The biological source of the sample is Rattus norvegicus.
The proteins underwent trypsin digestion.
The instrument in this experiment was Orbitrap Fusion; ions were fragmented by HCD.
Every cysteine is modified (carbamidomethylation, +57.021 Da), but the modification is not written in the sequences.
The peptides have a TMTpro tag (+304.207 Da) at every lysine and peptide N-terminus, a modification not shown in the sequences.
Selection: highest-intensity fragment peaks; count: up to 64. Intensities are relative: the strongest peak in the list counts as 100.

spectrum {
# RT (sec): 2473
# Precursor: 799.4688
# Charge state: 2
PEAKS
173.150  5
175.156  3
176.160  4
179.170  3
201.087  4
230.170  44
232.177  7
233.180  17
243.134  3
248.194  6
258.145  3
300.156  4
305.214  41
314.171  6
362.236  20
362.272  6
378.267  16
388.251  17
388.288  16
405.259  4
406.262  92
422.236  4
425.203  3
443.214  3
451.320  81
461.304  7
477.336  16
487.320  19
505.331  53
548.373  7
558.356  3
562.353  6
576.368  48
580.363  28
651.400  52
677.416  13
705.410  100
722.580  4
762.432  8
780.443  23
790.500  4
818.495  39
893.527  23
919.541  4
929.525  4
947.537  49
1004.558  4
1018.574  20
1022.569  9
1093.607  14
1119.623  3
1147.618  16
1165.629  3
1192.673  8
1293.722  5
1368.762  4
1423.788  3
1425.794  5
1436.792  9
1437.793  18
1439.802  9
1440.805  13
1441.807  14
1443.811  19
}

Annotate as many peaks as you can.
451.320 y1 +K
580.363 y2 +E
651.400 y3 +A
780.443 y4 +E
893.527 y5 +L
1022.569 y6 +E
1093.607 y7 +A
1192.673 y8 +V
406.262 b1 +T
505.331 b2 +V
576.368 b3 +A
705.410 b4 +E
818.495 b5 +L
947.537 b6 +E
1018.574 b7 +A
1147.618 b8 +E
562.353 y2-18
762.432 y4-18
1004.558 y6-18
487.320 b2-18
558.356 b3-18
929.525 b6-18
378.267 a1
477.336 a2
548.373 a3
677.416 a4
790.500 a5
919.541 a6
1119.623 a8
201.087 int. AE
243.134 int. EL
300.156 int. VAE
314.171 int. AEL
443.214 int. AELE
305.214 tag ion

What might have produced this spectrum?
#1 TVAELEAEK, 99%

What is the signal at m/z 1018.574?
m/z 1018.574 is b7: the first 7 residues (TVAELEA), charge 1+.